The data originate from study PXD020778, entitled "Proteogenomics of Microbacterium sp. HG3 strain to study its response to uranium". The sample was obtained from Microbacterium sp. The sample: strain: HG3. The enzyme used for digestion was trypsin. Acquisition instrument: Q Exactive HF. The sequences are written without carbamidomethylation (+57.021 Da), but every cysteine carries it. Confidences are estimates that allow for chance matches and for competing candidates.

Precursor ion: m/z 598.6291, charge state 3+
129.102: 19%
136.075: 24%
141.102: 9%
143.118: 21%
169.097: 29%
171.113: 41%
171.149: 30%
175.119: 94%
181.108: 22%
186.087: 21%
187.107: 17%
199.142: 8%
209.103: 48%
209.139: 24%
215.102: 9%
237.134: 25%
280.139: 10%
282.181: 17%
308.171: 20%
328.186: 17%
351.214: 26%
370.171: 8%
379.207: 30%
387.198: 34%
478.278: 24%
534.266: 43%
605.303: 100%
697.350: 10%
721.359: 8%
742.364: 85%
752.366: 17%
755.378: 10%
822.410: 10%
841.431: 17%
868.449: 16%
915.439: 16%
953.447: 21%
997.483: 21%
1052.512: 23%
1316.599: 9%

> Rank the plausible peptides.
VAAHVQDTMVHAFPDR (99%)

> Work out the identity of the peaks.
143.118 = a2, 171.113 = b2, 175.119 = y1, 181.108 = internal-AH-CO, 209.103 = internal-AH, 209.139 = internal-HV-CO, 237.134 = internal-HV, 280.139 = internal-AAH, 308.171 = internal-AHV, 351.214 = a4, 370.171 = y3-NH3, 379.207 = b4, 387.198 = y3, 478.278 = b5, 534.266 = y4, 605.303 = y5, 721.359 = b7, 742.364 = y6, 822.410 = b8, 841.431 = y7, 953.447 = b9, 1052.512 = b10, 1316.599 = y11

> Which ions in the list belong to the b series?
b2, b4, b5, b7, b8, b9 and b10.

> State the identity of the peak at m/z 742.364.
The m/z 742.364 peak is y6, meaning the last 6 residues (HAFPDR), charge 1+.